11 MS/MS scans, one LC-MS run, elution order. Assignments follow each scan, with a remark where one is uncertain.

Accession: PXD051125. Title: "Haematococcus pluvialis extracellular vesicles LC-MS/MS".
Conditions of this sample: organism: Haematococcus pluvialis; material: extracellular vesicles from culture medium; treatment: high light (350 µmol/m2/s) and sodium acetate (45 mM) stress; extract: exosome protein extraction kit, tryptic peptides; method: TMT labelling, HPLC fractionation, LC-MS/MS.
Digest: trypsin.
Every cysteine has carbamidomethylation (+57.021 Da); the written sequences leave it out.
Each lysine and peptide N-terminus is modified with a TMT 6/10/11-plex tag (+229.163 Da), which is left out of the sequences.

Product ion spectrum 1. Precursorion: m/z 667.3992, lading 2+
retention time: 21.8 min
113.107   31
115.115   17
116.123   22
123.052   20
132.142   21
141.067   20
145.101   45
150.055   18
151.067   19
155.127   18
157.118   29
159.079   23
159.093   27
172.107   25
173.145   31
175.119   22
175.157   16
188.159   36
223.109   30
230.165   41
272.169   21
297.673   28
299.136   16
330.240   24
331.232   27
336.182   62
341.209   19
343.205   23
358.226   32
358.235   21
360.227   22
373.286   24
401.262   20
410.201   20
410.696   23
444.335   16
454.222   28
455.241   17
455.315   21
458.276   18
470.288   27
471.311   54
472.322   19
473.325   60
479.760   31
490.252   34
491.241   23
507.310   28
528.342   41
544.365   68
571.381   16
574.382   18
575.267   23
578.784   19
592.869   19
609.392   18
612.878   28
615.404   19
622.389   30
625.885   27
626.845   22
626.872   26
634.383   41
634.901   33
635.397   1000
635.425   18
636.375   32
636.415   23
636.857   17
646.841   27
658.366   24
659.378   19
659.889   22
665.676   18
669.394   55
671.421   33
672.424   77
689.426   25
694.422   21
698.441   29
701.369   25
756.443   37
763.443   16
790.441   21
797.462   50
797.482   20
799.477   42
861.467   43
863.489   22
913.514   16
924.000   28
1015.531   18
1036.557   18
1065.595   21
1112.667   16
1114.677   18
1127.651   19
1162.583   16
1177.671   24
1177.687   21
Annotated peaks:
330.240: a1
358.226: b1
455.315: y2-18
471.311: b2
473.325: y2
544.365: y3
615.404: y4
635.397: p-64(2+)
698.441: y5-64
790.441: b5
861.467: b6
863.489: y6
Ranked matches:
- QLTM(ox)AAPK [probable, 90%]

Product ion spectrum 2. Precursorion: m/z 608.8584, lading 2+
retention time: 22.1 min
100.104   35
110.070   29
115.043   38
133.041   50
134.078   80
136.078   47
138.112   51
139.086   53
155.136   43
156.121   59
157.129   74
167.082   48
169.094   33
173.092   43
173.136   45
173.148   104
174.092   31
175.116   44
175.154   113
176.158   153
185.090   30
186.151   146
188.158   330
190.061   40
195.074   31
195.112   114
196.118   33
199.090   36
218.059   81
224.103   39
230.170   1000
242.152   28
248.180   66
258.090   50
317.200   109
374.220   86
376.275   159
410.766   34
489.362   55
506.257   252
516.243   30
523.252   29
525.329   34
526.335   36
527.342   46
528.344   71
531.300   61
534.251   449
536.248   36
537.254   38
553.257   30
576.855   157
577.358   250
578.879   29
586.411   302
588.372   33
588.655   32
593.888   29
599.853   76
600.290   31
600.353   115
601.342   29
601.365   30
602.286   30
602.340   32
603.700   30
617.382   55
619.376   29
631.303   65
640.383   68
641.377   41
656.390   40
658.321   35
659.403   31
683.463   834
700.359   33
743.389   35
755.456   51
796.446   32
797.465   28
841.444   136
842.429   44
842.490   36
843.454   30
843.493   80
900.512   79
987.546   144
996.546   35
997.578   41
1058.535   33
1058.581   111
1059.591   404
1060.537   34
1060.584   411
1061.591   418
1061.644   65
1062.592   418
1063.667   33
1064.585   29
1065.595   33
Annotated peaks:
133.041: imm C(cam)
230.170: whole tag
317.200: b1
374.220: b2
376.275: y1
489.362: y2
506.257: a3
516.243: b3-18
534.251: b3
586.411: y3
599.853: p-18(2+)
631.303: b4
683.463: y4
841.444: b6
843.493: y5
900.512: y6
Ranked matches:
- SGCPPLK [secure, 99%]

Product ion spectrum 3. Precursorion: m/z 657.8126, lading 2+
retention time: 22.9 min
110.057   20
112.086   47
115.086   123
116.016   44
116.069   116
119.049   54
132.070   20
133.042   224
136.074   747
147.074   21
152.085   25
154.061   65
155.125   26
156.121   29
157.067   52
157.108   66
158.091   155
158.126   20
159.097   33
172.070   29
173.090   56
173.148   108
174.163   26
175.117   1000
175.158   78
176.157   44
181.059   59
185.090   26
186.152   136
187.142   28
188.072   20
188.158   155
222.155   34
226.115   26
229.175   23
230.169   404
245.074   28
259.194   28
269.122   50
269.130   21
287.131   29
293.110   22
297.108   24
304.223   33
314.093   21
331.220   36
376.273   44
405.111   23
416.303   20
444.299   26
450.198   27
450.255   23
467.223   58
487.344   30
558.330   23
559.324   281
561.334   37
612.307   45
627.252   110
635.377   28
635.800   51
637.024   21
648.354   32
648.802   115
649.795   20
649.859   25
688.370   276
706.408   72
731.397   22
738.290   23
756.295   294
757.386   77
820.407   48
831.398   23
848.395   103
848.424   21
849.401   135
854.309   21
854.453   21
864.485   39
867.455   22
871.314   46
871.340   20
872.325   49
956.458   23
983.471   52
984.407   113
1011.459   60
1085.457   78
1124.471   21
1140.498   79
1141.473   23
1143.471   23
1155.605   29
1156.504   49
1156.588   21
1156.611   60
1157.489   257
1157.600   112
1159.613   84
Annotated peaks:
112.086: imm R-17
133.042: imm C(cam)
136.074: imm Y
157.108: y1-18
158.091: y1-17
175.117: y1
230.169: whole tag
245.074: int DE
287.131: y2-17
293.110: int YE
331.220: b1
416.303: a2
444.299: b2
450.198: y3-17
467.223: y3
559.324: b3
627.252: y4
648.802: p-18(2+)
688.370: b4
738.290: y5-18
756.295: y5
820.407: a5
848.395: b5
854.309: y6-17
871.314: y6
872.325: y6 M+1
983.471: a6
984.407: y7
1011.459: b6
1140.498: b7
Ranked matches:
- TLDECYER [secure, 99%]

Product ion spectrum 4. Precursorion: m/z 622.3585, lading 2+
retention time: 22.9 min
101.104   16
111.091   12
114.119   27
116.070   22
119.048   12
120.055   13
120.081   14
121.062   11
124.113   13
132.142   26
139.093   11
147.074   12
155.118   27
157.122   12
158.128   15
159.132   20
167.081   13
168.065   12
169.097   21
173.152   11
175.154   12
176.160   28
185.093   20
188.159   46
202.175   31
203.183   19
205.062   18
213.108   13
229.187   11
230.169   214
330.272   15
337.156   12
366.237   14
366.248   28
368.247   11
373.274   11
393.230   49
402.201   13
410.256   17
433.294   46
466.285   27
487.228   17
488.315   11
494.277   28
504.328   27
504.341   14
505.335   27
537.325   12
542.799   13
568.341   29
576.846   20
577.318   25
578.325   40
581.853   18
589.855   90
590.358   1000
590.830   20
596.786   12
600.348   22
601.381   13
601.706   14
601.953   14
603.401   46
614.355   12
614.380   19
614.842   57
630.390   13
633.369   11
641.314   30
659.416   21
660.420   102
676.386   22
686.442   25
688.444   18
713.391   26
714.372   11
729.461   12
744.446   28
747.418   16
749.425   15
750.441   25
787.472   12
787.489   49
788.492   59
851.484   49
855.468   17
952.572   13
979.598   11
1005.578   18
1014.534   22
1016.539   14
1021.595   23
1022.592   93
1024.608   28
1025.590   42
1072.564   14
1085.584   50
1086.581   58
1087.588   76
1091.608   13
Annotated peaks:
230.169: whole tag
393.230: b1
433.294: y2
466.285: a2
494.277: b2
504.341: y3
577.318: b3-64
590.358: p-64(2+)
603.401: y4
641.314: b3
676.386: b4-64
686.442: y5-64
747.418: b5-64
750.441: y5
787.489: y6-64
851.484: y6
Ranked matches:
- YTM(ox)VAGK [probable, 90%]

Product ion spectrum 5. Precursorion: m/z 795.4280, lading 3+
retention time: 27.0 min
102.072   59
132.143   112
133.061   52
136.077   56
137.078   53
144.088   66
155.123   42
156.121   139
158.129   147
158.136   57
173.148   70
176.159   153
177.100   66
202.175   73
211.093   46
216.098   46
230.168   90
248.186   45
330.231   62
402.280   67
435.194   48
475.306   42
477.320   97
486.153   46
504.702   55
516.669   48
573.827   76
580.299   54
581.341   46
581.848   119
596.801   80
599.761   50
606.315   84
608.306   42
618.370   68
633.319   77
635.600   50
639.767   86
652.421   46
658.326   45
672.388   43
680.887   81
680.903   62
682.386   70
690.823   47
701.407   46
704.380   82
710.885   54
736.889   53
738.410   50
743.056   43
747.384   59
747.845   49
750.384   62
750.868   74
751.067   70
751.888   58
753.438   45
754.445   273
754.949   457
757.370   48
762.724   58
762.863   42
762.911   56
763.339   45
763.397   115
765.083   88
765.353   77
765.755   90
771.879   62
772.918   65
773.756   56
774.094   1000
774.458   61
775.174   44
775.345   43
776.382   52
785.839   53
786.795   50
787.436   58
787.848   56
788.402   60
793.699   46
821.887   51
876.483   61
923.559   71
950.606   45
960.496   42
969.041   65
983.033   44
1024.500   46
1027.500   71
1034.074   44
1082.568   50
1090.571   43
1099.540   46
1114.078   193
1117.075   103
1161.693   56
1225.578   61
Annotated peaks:
136.077: imm Y
230.168: whole tag
330.231: a1
475.306: y4(2+)
477.320: y2
581.341: y6(2+)
633.319: b4
672.388: y8-17(2+)
680.903: y8(2+)
738.410: y9(2+)
774.094: p-64(3+)
876.483: y11(2+)
960.496: b7-64
1024.500: b7
1161.693: y6
Ranked matches:
- QAM(ox)GYLDQAPDKDTK [probable, 90%]

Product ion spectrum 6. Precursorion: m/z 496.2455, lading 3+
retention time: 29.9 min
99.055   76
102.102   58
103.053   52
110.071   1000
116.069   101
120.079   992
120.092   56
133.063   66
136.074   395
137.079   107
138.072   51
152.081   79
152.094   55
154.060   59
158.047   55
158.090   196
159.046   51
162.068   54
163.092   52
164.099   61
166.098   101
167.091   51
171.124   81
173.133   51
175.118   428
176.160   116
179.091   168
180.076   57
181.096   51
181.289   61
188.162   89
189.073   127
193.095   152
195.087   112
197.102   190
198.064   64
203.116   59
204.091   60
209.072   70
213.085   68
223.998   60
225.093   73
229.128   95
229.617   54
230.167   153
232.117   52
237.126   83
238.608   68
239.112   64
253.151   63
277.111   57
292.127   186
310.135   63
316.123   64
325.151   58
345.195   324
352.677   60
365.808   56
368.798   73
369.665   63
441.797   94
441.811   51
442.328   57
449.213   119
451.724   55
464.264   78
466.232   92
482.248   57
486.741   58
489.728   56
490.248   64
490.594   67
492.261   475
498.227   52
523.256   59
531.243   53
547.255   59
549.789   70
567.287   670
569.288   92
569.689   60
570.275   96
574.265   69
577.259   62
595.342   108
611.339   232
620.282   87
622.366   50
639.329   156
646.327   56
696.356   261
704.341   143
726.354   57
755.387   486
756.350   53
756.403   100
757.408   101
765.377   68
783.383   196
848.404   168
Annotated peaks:
110.071: imm H
120.079: imm F
136.074: imm Y
152.094: y2(2+)
158.090: y1-17
175.118: y1
230.167: whole tag
239.112: int HT
292.127: int YQ
345.195: b1
352.677: y5(2+)
449.213: y3-17
451.724: b6-18(2+)
464.264: a2
466.232: y3
489.728: y8-17(2+)
490.248: p-18(3+)
492.261: b2
498.227: y8(2+)
567.287: y4
611.339: a3
639.329: b3
696.356: b4
704.341: y5
755.387: a5
765.377: b5-18
783.383: b5
848.404: y7
Ranked matches:
- DFFGSHTYQR [secure, 99%]

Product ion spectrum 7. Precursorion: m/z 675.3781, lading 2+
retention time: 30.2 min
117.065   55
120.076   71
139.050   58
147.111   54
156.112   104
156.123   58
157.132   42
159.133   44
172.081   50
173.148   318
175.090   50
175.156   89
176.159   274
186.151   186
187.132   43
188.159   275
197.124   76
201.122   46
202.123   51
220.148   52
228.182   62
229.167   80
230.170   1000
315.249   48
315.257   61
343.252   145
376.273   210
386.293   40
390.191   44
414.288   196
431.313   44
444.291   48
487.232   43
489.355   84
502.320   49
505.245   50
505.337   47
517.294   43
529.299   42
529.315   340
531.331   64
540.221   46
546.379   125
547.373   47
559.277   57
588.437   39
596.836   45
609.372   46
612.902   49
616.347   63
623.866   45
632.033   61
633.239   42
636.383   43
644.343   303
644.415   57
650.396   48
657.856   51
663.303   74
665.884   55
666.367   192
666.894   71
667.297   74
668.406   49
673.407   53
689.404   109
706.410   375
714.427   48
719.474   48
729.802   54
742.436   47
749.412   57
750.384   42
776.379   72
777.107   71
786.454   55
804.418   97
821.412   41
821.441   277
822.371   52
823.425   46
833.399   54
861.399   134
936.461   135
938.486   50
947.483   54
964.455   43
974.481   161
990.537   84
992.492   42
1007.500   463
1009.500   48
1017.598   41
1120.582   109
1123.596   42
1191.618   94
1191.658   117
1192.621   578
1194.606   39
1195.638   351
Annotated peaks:
230.170: whole tag
315.257: a1
343.252: b1
376.273: y1
386.293: a2
414.288: b2
489.355: y2
529.315: b3
546.379: y3
616.347: a4
644.343: b4
666.367: p-18(2+)
706.410: y4
804.418: y5-17
821.441: y5
833.399: a6
861.399: b6
936.461: y6
974.481: b7
1007.500: y7
Ranked matches:
- LADDCGLK [secure, 99%]

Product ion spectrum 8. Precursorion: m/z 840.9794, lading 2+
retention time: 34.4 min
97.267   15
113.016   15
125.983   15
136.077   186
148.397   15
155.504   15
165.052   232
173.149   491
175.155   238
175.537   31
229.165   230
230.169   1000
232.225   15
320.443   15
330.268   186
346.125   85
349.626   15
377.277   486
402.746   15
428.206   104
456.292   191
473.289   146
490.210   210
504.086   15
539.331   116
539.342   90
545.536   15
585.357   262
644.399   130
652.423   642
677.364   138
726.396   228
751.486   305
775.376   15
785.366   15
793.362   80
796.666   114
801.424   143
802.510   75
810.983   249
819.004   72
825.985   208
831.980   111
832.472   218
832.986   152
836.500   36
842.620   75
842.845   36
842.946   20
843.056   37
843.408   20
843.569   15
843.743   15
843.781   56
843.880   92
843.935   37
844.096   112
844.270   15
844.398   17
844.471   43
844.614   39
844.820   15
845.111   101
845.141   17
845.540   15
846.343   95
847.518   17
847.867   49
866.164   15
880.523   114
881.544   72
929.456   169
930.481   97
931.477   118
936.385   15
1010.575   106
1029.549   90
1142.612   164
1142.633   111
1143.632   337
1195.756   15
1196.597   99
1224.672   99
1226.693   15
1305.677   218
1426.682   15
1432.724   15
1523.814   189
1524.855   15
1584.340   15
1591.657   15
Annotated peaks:
136.077: imm Y
230.169: whole tag
539.342: b3-18
652.423: y3
751.486: y4
801.424: b5
831.980: p-18(2+)
832.472: p-17(2+)
880.523: y5
930.481: b6
1029.549: b7
1305.677: b9
Ranked matches:
- VDIM(ox)PEVYLK [favoured, 70%]

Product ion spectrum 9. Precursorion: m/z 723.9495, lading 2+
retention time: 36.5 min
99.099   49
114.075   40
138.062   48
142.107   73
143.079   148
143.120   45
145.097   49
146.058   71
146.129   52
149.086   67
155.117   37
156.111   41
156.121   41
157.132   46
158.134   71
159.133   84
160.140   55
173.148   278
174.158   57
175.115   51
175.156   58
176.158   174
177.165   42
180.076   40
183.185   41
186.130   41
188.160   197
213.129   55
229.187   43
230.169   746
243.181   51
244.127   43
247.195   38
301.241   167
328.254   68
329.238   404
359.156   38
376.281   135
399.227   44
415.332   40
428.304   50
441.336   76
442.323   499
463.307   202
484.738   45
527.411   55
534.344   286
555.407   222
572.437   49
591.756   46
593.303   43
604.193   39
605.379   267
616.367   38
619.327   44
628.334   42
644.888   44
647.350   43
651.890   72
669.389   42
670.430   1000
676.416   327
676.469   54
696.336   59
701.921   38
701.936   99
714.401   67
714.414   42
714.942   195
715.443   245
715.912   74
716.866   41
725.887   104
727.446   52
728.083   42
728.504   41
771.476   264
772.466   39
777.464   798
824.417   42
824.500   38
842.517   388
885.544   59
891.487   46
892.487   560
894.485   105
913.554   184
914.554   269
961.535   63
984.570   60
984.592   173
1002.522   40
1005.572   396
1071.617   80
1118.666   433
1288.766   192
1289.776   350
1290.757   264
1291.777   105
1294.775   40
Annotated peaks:
230.169: whole tag
244.127: int TAA
301.241: a1
329.238: b1
359.156: int DTAA
376.281: y1
442.323: b2
463.307: y2
527.411: a3
534.344: y3
555.407: b3
605.379: y4
670.430: b4
676.416: y5
714.942: p-18(2+)
715.443: p-17(2+)
771.476: b5
777.464: y6
824.500: b6-18
842.517: b6
892.487: y7
913.554: b7
984.592: b8
1005.572: y8
1071.617: b9
1118.666: y9
Ranked matches:
- VILDTAAASK [secure, 99%]

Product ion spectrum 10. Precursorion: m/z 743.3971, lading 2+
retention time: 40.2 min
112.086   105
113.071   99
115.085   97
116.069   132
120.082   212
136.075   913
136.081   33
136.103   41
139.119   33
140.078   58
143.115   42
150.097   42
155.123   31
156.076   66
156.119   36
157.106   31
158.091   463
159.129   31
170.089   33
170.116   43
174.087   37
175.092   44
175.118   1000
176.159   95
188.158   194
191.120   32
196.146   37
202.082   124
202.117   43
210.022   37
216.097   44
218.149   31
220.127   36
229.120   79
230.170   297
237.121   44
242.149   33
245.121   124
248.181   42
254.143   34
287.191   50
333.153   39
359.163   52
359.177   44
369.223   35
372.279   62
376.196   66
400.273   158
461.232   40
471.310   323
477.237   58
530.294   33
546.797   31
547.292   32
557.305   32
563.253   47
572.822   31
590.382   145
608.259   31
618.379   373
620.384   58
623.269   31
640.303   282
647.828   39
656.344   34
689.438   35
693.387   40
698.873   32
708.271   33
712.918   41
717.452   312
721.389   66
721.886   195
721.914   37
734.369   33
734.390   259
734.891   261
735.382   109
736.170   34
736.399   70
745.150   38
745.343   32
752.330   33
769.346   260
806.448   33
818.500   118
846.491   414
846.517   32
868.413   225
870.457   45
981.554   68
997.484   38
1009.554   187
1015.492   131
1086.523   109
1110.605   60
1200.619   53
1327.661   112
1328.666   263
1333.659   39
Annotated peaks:
112.086: imm R-17
120.082: imm F
136.075: imm Y
158.091: y1-17
174.087: int NS-28
175.118: y1
202.082: int NS
216.097: int TN
229.120: int VE
230.170: whole tag
245.121: y2-17
287.191: b1
359.163: y3-17
372.279: a2
376.196: y3
400.273: b2
471.310: b3
477.237: y4
590.382: a4
618.379: b4
623.269: y5-17
640.303: y5
717.452: b5
734.390: p-18(2+)
734.891: p-17(2+)
752.330: y6-17
769.346: y6
818.500: a6
846.491: b6
868.413: y7
981.554: a7
997.484: y8-18
1009.554: b7
1015.492: y8
1086.523: y9
1110.605: b8
Ranked matches:
- GLAFVEYTNSR [secure, 99%]

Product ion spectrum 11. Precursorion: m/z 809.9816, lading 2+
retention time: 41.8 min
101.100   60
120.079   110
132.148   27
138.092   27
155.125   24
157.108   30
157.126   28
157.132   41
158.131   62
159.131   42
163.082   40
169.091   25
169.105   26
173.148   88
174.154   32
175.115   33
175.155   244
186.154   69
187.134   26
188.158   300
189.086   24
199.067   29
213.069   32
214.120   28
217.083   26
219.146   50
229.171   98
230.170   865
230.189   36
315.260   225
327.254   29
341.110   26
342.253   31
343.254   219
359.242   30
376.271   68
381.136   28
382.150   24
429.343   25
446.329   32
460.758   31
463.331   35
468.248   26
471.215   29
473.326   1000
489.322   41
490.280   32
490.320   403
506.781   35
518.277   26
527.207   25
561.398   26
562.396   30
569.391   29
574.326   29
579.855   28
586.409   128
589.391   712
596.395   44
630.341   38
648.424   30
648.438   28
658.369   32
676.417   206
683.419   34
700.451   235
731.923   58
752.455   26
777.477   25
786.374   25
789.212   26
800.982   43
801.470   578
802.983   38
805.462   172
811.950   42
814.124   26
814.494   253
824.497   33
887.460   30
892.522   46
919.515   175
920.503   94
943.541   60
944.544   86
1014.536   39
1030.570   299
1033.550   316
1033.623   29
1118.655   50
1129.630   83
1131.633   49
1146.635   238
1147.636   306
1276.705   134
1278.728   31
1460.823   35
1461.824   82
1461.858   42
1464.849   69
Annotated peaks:
120.079: imm F
189.086: int SE-28
217.083: int SE
230.170: whole tag
315.260: a1
343.254: b1
359.242: y1-17
376.271: y1
471.215: int ENNL
473.326: y2
490.320: b2
506.781: y7-18(2+)
561.398: a3
569.391: y3-17
586.409: y3
589.391: b3
630.341: y9-17(2+)
648.424: a4
676.417: b4
683.419: y4-17
700.451: y4
800.982: p-18(2+)
801.470: p-17(2+)
805.462: b5
814.494: y5
919.515: b6
943.541: y6
1030.570: y7
1033.550: b7
1129.630: y8
1146.635: b8
1147.636: b8 M+1
1276.705: y9
Ranked matches:
- IFVSENNLPK [secure, 99%]